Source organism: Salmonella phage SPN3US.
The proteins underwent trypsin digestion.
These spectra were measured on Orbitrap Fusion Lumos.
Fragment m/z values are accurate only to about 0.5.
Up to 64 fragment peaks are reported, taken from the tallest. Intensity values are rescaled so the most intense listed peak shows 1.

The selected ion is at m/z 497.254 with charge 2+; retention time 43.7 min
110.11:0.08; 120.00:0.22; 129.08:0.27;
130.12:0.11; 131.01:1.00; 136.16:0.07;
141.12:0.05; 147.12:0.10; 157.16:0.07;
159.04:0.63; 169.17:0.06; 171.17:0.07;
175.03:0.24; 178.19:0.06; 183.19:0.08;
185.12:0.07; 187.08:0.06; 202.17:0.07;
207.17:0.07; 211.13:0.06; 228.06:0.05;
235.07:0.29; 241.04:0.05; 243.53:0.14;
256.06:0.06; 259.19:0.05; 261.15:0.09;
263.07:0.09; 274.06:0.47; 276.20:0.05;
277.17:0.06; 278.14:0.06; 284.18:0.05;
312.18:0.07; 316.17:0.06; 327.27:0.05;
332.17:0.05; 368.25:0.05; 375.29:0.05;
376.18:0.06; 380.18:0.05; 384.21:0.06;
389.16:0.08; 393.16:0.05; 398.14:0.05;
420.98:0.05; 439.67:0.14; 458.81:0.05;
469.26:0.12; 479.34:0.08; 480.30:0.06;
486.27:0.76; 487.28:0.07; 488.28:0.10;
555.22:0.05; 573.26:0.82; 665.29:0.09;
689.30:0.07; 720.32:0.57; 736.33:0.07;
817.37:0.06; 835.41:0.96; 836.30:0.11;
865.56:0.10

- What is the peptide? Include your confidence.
  SADFSPLTR
Chance of being right: 99%

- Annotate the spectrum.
  131.01 -> a2+, 835.41 -> y7+, 573.26 -> y5+, 486.27 -> y4+, 159.04 -> b2+, 720.32 -> y6+, 274.06 -> b3+, 175.03 -> y1+, 120.00 -> immonium F, 243.53 -> y4++, 469.26 -> y4-NH3+, 836.30 -> y7+ isotope, 488.28 -> precursor-H2O++, 389.16 -> y3+, 487.28 -> y4+ isotope, 157.16 -> y1-H2O+, 256.06 -> b3-H2O+, 817.37 -> y7-H2O+, 555.22 -> y5-H2O+, 259.19 -> y2-NH3+, 141.12 -> b2-H2O+, 393.16 -> a4+, 276.20 -> y2+

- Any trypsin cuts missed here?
  No.